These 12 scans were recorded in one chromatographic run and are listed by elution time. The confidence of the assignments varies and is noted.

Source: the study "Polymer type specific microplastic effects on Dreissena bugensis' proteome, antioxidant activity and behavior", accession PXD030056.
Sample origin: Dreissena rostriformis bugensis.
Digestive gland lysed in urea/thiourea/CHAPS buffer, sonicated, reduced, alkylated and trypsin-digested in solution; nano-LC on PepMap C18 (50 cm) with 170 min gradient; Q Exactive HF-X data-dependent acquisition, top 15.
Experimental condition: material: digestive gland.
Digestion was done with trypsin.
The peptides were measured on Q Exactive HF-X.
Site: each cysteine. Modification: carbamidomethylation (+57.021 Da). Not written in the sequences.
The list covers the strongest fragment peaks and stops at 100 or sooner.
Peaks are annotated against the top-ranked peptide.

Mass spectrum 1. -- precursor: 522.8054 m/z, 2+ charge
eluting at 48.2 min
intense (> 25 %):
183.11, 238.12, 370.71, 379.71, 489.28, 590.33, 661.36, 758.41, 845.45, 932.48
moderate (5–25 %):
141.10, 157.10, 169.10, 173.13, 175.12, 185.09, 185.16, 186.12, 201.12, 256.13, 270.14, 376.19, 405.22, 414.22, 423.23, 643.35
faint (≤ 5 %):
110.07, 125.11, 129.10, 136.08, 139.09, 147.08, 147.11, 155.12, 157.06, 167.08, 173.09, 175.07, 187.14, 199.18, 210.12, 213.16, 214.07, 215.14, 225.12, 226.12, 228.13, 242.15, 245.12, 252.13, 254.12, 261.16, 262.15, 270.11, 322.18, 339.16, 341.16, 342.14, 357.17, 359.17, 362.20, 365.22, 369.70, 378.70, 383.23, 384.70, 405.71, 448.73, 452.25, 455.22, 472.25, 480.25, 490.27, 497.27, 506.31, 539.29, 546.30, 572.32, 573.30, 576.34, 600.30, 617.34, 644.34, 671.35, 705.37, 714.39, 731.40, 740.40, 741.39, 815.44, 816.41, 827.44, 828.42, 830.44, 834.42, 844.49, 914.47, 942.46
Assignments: 129.10 y1-H2O, 147.11 y1, 173.13 a2, 183.11 b2-H2O, 201.12 b2, 261.16 y2, 362.20 y3, 472.25 y5-H2O, 490.27 y5, 600.30 y6-H2O, 731.40 y7, 844.49 y8
Putative IDs:
- TVILQAGTNK [0.60]
- another sequence or form [0.40]
Observed mass: 1043.596 Da

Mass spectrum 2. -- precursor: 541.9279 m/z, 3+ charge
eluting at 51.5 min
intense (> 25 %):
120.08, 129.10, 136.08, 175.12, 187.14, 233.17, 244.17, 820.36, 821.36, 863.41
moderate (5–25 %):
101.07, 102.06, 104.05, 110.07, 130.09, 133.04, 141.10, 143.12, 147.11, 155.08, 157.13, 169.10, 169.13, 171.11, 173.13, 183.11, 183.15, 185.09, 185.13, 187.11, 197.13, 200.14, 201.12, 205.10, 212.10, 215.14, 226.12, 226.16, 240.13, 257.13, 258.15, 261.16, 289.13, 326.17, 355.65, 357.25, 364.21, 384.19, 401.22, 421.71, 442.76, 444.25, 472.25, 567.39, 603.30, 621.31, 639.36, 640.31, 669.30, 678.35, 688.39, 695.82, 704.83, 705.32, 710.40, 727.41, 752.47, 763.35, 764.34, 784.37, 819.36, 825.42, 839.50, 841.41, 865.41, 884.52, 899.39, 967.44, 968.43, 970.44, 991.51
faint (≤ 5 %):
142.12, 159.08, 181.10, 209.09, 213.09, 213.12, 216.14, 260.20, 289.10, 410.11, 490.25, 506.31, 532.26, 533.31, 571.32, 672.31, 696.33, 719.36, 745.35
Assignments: 102.06 imm(E), 104.05 imm(M), 133.04 imm(C(cam)), 136.08 imm(Y), 175.12 y1, 187.14 a2, 197.13 b2-H2O, 215.14 b2, 289.10 internal AGC, 326.17 b3-H2O, 384.19 y3-NH3, 401.22 y3, 472.25 y4, 603.30 y5, 640.31 y11++, 695.82 y12-H2O++, 704.83 y12++, 705.32 y12++ isotope, 863.41 y7, 991.51 y8
Putative IDs:
- TIEAGCKPYMAPER as its M+1 isotope [0.99]
PTMs: only the fixed ones | Calculated monoisotopic mass: 1621.7592 Da | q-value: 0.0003 | Protein: mitogen-activated protein kinase kinase (DPMN_024512, A0A9D4LP16) | Observed mass: 1622.762 Da (M+1 peak)

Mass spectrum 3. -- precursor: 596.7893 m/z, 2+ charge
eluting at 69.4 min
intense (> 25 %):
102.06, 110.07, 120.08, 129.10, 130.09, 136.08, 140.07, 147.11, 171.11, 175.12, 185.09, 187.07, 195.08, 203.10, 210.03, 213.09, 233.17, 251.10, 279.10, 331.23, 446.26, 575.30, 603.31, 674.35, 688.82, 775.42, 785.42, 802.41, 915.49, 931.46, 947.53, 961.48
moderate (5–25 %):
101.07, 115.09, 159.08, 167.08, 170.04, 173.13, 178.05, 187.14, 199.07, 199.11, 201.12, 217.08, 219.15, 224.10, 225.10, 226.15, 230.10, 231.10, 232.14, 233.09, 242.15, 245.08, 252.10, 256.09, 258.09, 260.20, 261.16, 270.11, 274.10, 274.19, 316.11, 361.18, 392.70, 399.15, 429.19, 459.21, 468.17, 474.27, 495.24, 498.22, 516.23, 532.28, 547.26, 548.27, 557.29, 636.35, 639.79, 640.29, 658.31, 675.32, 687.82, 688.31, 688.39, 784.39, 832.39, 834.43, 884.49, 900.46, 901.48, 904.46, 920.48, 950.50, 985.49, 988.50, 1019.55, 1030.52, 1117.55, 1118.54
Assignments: 102.06 a1, 129.10 y1-H2O, 130.09 y1-NH3, 147.11 y1, 203.10 a2, 213.09 b2-H2O, 231.10 b2, 256.09 internal GES-H2O, 260.20 y2, 270.11 b3-H2O, 274.10 internal GES, 316.11 internal EDA, 331.23 y3, 399.15 b4-H2O, 446.26 y4, 575.30 y5, 688.39 y6, 775.42 y7, 904.46 y8, 961.48 y9
Putative IDs:
- ETGESIEDAIK as its M+1 isotope [0.99]
PTMs: none | Calculated monoisotopic mass: 1190.5667 Da | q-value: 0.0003 | Protein: Heat shock 70 kDa protein (DPMN_116257, A0A9D4KMT0) | Observed mass: 1191.564 Da (M+1 peak)

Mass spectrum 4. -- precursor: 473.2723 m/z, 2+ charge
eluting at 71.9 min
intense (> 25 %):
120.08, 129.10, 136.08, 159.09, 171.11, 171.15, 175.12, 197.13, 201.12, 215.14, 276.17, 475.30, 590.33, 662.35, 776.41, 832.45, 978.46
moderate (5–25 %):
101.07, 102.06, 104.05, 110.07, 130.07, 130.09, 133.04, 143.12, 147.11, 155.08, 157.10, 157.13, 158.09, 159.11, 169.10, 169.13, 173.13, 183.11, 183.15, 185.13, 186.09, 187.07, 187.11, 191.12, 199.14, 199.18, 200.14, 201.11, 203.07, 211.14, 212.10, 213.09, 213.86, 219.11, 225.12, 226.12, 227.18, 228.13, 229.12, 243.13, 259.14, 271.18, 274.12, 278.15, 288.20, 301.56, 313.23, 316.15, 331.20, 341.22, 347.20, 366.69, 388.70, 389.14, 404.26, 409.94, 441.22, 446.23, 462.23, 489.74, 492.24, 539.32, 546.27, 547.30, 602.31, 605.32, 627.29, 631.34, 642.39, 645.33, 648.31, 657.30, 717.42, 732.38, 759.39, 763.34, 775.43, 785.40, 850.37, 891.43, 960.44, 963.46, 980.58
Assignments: 143.12 a2, 158.09 y1-NH3, 171.11 b2, 175.12 y1, 228.13 internal GIG, 259.14 y2-NH3, 276.17 y2, 313.23 a4, 341.22 b4, 492.24 y4, 605.32 y5, 662.35 y6, 775.43 y7, 832.45 y8
Putative IDs:
- IGIGLTDTR [0.99]
PTMs: none | Calculated monoisotopic mass: 944.5291 Da | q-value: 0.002 | Observed mass: 944.530 Da | Cleavage: one end was not made by the enzyme

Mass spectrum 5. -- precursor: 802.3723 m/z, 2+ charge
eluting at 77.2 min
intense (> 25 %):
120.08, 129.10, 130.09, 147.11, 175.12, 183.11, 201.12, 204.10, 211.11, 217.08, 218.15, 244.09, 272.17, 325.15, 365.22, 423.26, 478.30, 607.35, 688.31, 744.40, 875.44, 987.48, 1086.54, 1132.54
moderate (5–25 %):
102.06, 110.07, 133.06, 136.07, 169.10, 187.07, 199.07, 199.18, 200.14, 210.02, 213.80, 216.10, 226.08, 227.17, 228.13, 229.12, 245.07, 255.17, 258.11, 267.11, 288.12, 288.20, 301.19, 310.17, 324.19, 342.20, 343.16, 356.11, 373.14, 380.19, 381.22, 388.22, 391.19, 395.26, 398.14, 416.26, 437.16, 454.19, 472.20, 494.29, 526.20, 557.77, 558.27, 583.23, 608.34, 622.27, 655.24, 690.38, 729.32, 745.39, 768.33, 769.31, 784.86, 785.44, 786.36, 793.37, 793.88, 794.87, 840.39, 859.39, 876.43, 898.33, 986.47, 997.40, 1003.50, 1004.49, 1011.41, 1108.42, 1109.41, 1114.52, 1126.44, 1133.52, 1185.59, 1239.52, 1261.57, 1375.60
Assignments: none
Putative IDs: unknown
Observed mass: 1602.730 Da

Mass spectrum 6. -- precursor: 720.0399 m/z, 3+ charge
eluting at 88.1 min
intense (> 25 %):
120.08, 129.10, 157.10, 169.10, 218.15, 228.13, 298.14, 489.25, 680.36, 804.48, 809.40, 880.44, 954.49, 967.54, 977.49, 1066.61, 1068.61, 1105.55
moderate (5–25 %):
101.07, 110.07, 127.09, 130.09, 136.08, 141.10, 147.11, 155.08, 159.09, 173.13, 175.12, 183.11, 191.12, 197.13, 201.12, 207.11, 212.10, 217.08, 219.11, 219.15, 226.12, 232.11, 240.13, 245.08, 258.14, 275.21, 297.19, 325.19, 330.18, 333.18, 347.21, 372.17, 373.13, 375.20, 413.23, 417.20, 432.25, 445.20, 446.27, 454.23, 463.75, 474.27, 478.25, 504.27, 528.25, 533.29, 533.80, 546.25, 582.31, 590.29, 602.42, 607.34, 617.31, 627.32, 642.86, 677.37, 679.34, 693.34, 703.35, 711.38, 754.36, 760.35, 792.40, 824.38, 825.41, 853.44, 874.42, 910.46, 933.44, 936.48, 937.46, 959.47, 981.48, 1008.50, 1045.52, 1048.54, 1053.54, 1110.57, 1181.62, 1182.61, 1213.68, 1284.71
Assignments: 101.07 imm(Q), 120.08 imm(F), 127.09 a2, 129.10 y1-H2O, 130.09 y1-NH3, 147.11 y1, 155.08 b2, 201.12 y2-NH3, 218.15 y2, 258.14 y5-H2O++, 298.14 internal PAE, 333.18 y3, 432.25 y4, 445.20 internal PAEF, 489.25 y9++, 533.29 y5, 546.25 internal PAEFT, 679.34 b7-H2O, 680.36 y6, 809.40 y7, 880.44 y8, 937.46 y18-NH3++, 977.49 y9, 1105.55 y10, 1181.62 b12
Putative IDs:
- PGLEKDGVTVGQPAEFTVDAK [0.70]
- PGLEKDGVTGVQPAEFTVDAK [0.25]
The peaks leave doubt about the order of one residue pair.
Observed mass: 2157.098 Da

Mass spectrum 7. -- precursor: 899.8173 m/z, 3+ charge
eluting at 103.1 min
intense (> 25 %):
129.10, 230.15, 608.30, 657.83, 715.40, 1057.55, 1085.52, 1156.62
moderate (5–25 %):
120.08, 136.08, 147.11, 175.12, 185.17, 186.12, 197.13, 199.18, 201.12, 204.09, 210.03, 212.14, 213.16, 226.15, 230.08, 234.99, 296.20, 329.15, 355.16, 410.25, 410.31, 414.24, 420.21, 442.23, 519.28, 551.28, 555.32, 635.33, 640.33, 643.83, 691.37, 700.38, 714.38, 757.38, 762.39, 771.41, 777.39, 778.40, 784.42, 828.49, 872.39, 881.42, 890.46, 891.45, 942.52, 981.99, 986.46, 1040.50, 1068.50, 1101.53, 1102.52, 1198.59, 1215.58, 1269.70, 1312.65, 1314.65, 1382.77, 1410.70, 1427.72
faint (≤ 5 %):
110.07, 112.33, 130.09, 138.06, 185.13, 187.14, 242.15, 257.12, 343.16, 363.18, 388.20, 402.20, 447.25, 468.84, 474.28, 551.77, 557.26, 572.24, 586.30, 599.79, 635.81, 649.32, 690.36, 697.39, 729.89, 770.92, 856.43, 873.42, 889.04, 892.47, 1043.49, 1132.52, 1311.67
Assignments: 129.10 y1-H2O, 130.09 y1-NH3, 147.11 y1, 185.17 internal VI-CO, 197.13 internal PV, 201.12 internal SI, 212.14 b2-H2O, 213.16 internal VI, 226.15 internal KP, 230.08 internal DN, 230.15 b2, 296.20 internal PVV, 329.15 internal DNV, 343.16 internal IDN, 363.18 y3, 402.20 y4-H2O, 420.21 y4, 442.23 internal PKDT, 519.28 y5, 551.28 b10++, 599.79 b11-NH3++, 608.30 b11++, 649.32 b12-NH3++, 657.83 b12++, 697.39 y7-H2O, 714.38 b13++, 715.40 y7, 762.39 b14-NH3++, 770.92 b14++, 828.49 y8, 873.42 b8, 942.52 y9, 1057.55 y10, 1101.53 b10, 1156.62 y11, 1215.58 b11, 1269.70 y12, 1314.65 b12, 1382.77 y13, 1410.70 b13-NH3, 1427.72 b13
Putative IDs:
- TKPKDTDSIDNVIIVDNIPVVGSEK as its M+1 isotope [0.99]
PTMs: none | Calculated monoisotopic mass: 2695.4280 Da | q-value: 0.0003 | Protein: Eukaryotic translation initiation factor 3 subunit B (DPMN_035275, A0A9D4M701) | Observed mass: 2696.430 Da (M+1 peak)

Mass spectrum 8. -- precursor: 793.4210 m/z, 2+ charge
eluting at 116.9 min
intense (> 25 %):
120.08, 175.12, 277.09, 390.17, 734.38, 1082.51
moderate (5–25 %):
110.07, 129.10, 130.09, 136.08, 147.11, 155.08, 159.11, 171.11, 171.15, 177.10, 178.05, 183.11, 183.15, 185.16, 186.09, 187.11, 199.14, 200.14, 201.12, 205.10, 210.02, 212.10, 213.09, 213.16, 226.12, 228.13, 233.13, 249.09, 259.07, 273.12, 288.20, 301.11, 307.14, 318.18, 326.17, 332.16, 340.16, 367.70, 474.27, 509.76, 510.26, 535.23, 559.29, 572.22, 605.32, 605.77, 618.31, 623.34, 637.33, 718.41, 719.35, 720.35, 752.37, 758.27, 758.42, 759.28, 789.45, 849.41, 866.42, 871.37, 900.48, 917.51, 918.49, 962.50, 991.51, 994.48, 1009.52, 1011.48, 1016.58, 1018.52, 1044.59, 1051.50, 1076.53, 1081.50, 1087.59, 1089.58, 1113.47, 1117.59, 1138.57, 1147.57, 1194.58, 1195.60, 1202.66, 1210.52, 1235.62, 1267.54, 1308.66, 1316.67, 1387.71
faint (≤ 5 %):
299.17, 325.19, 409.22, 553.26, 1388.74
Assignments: 171.15 a2, 175.12 y1, 199.14 b2, 288.20 y2, 553.26 b6-NH3, 605.32 y5, 718.41 y6, 789.45 y7, 900.48 y8-NH3, 917.51 y8, 1016.58 y9, 1087.59 y10, 1316.67 y12, 1387.71 y13
Putative IDs:
- VVADNAVQALTSELR [0.90]
PTMs: none | Calculated monoisotopic mass: 1584.8471 Da | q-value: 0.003 | Protein: Coiled-coil domain-containing protein 170 (DPMN_093800, A0A9D4L4J3) | Observed mass: 1584.827 Da

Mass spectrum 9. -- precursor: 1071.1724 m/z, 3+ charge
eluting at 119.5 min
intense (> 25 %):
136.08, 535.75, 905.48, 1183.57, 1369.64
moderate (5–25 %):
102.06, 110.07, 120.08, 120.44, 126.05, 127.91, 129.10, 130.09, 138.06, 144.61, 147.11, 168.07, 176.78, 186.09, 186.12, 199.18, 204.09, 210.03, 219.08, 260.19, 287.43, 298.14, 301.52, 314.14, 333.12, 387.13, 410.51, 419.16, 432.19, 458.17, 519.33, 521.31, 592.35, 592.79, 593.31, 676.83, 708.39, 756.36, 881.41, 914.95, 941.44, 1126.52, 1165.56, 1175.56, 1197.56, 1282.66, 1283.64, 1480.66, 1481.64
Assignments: 102.06 imm(E), 110.07 imm(H), 120.08 imm(F), 129.10 y1-H2O, 130.09 y1-NH3, 136.08 imm(Y), 147.11 y1, 186.09 internal NA, 219.08 internal SM, 260.19 y2, 314.14 internal PTD, 333.12 internal SMN, 432.19 internal VSMN, 521.31 y5, 535.75 b10++, 592.35 y6, 593.31 b6, 676.83 b13-NH3++, 756.36 b7, 905.48 y9, 941.44 b9, 1126.52 y21-H2O++, 1165.56 b11-H2O, 1183.57 b11, 1197.56 y11, 1282.66 b12, 1369.64 y13, 1480.66 y14-NH3
Putative IDs:
- ASPHSLYNAELVSMNVQGDYEPTDAGGFIK as its M+1 isotope [0.85]
- ASPHSLYNAELVSMN(deam)VQGDYEPTDAGGFIK [0.05]
Either deamidation, or the instrument picked a heavier isotope.
PTMs: none | Calculated monoisotopic mass: 3209.4975 Da | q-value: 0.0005 | Protein: Argininosuccinate synthase (DPMN_145688, A0A9D4FAD9) | Observed mass: 3210.495 Da (M+1 peak)

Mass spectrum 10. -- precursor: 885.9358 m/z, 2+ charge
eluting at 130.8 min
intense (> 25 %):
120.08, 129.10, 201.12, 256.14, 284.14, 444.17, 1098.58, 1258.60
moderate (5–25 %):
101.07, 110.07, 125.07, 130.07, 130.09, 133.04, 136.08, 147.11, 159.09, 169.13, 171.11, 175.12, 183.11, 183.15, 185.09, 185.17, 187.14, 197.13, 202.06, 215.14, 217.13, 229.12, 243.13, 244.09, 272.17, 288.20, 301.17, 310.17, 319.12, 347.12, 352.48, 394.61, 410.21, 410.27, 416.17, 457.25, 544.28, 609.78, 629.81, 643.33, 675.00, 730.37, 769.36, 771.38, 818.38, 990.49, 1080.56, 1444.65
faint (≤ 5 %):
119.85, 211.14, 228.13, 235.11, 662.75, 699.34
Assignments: 120.08 imm(F), 129.10 y1-H2O, 130.09 y1-NH3, 133.04 imm(C(cam)), 136.08 imm(Y), 147.11 y1, 159.09 imm(W), 169.13 internal VP-CO, 187.14 internal TL-CO, 197.13 internal VP, 201.12 a2, 215.14 internal TL, 229.12 b2, 235.11 internal SF, 256.14 internal PW-CO, 284.14 internal PW, 310.17 y2, 319.12 internal WC-CO, 347.12 internal WC, 444.17 internal PWC, 457.25 y3, 544.28 y4, 629.81 y11++, 643.33 y5, 730.37 y6, 771.38 y13++, 1080.56 y10-H2O, 1098.58 y10, 1258.60 y11
Putative IDs:
- EVPWCPGTLSVSFYK as its M+1 isotope [0.99]
PTMs: only the fixed ones | Calculated monoisotopic mass: 1768.8494 Da | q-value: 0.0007 | Protein: Uncharacterized protein (DPMN_005101, A0A9D4MPN3) | Observed mass: 1769.857 Da (M+1 peak)

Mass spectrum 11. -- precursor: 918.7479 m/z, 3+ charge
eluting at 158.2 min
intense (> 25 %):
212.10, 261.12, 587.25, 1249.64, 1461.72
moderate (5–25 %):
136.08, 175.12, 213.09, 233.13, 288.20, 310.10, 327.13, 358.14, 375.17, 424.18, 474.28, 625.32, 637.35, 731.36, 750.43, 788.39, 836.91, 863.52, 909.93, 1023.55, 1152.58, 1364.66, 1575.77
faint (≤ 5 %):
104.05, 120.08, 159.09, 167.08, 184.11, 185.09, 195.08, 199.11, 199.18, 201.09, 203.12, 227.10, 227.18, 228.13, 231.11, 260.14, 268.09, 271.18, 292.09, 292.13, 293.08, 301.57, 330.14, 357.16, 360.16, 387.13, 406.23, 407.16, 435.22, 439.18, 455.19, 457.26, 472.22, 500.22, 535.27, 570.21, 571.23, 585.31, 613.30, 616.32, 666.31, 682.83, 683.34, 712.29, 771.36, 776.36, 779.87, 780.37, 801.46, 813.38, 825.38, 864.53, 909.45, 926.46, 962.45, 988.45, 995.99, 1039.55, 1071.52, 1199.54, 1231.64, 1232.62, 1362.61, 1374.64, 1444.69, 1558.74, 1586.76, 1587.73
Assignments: 104.05 imm(M), 120.08 imm(F), 136.08 imm(Y), 203.12 a2, 231.11 b2, 360.16 b3, 406.23 y4, 535.27 y5, 666.31 y6, 776.36 y14-H2O++, 813.38 y7, 909.45 y8-NH3, 926.46 y8, 1039.55 y9
Putative IDs:
- MVEFDEAQAYAEENSLLFMETSAK as its M+1 isotope [0.75]
- another sequence or form [0.25]
Observed mass: 2753.222 Da (M+1 peak)

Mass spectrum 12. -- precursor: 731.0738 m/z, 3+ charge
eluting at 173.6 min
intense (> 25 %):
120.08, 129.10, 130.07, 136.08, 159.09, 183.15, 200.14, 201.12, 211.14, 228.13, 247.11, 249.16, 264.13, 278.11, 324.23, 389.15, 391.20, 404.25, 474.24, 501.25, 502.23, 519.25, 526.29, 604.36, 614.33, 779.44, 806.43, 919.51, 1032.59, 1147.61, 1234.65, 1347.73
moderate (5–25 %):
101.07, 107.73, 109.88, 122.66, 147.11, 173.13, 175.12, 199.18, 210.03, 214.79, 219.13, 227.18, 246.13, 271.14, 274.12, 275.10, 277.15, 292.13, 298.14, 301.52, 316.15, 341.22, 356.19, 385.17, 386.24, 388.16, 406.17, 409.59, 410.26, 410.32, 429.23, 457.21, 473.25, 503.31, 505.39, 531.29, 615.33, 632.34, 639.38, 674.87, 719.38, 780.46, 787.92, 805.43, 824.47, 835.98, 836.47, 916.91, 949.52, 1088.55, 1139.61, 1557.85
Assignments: 101.07 a1, 129.10 y1-H2O, 136.08 imm(Y), 147.11 y1, 173.13 internal LS-CO, 183.15 internal IP-CO, 199.18 internal II-CO, 200.14 internal NI-CO, 201.12 internal LS, 211.14 internal IP, 227.18 internal II, 228.13 internal NI, 264.13 a2, 274.12 b2-H2O, 275.10 b2-NH3, 278.11 internal YN, 292.13 b2, 298.14 internal LSD-H2O, 316.15 internal LSD, 324.23 internal IIP, 341.22 internal NII, 386.24 y3-H2O, 388.16 b3-H2O, 389.15 b3-NH3, 391.20 internal YNI, 404.25 y3, 406.17 b3, 429.23 internal ILSD, 501.25 b4-H2O, 502.23 b4-NH3, 503.31 y4, 519.25 b4, 526.29 internal PILSD, 604.36 y5, 614.33 b5-H2O, 632.34 b5, 719.38 y6, 779.44 y14++, 806.43 y7, 824.47 b7-H2O, 835.98 y15++, 919.51 y8, 1032.59 y9, 1139.61 b10-H2O, 1147.61 y10, 1234.65 y11, 1347.73 y12, 1557.85 y14
Putative IDs:
- QYNIIPILSDLLSDTVKEK as its M+2 isotope [0.99]
PTMs: none | Calculated monoisotopic mass: 2188.1991 Da | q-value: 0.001 | Protein: ATPase V1 complex subunit H C-terminal domain-containing protein (DPMN_183171, A0A9D4I3D5) | Observed mass: 2190.200 Da (M+2 peak)